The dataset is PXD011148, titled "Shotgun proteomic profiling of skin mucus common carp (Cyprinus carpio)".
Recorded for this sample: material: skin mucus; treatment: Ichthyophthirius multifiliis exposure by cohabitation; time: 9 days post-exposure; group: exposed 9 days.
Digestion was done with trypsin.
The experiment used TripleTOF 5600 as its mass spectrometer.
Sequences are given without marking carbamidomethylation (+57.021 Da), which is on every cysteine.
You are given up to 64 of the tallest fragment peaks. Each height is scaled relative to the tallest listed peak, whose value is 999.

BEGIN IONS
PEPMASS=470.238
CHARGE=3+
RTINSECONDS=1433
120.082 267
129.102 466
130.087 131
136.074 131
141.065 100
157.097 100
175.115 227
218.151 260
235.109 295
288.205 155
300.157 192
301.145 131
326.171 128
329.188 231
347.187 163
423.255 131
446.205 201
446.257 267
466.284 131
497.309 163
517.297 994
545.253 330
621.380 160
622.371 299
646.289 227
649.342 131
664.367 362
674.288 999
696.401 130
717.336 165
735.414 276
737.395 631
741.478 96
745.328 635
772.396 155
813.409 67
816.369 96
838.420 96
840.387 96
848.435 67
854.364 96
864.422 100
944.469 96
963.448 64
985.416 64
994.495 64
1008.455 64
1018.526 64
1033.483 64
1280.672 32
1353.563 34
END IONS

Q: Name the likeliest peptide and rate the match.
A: MRGEAEAFAVEAK
Reliability: 90%
Competing matches: n/a

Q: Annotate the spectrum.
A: 120.08 Imm-F | 129.10 y1-H2O | 130.09 y1-NH3 | 218.15 y2 | 300.16 AVE internal | 329.19 y3-H2O | 347.19 y3 | 446.26 y4 | 517.30 y5 | 545.25 b5 | 664.37 y6 | 674.29 b6 | 717.34 a7 | 735.41 y7 | 745.33 b7 | 963.45 b9

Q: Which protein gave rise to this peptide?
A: Flotillin (A0A8C1WQ33), residues 325 to 337 (shared; other genes: 16).